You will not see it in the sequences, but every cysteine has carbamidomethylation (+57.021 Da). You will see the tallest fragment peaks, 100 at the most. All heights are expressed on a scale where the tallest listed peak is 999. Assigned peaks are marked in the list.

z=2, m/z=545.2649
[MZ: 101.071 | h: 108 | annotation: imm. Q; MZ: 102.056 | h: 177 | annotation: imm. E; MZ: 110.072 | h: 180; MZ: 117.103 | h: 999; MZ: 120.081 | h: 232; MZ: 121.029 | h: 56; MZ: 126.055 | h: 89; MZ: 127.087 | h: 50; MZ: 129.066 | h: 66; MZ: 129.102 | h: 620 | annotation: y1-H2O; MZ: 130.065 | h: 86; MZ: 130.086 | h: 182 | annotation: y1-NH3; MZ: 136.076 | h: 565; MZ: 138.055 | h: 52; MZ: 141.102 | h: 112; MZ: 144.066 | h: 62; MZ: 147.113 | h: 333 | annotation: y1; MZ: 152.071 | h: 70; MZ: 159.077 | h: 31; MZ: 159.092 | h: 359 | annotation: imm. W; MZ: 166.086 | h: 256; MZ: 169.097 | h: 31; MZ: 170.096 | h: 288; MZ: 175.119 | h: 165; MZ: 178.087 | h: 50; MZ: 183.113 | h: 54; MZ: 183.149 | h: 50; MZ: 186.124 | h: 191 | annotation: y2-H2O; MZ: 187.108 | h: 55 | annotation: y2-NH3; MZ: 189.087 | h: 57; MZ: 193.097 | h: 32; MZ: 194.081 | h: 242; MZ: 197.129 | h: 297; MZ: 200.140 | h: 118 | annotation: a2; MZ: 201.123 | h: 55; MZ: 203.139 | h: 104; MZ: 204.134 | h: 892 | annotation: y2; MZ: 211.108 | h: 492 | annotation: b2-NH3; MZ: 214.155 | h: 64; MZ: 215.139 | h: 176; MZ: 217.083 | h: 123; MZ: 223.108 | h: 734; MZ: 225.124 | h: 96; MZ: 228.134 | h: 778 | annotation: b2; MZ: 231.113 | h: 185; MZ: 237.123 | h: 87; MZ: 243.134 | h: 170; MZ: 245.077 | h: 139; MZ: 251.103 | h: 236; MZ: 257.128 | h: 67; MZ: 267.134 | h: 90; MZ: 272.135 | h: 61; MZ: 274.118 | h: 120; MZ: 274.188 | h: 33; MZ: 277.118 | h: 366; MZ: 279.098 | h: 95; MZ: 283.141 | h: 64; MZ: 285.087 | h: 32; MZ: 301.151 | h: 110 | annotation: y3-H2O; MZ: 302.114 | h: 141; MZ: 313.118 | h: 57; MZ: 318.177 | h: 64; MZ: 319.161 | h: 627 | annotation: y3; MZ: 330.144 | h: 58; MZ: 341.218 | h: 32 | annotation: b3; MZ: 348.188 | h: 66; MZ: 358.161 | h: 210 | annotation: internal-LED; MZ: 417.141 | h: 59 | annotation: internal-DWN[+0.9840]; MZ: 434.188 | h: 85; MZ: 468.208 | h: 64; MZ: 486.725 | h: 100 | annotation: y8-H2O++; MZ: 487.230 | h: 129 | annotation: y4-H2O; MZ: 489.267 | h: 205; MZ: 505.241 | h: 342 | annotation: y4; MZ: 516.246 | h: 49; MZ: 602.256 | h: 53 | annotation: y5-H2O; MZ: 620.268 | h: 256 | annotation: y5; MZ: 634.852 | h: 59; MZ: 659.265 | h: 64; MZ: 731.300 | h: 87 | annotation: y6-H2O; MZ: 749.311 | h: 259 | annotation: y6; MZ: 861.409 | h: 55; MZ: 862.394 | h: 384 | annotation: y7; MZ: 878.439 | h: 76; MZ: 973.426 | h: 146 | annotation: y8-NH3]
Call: VQLEDWN[+0.9840]GK (almost certain, 98%)
Modifications: deamidation on N7; Monoisotopic mass: 1088.5138 Da; Precursor error: +1.3 ppm; Explained intensity: 46%; Backbone bonds with an ion: 7 of 8; Protein's organism: Equus caballus; Order taken from the database: V1-Q2

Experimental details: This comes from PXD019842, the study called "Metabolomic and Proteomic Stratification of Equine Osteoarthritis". Organism: Equus caballus. Experimental condition: material: synovial fluid; extract: ProteoMiner depleted. Digested with trypsin. For these measurements the instrument was Q Exactive.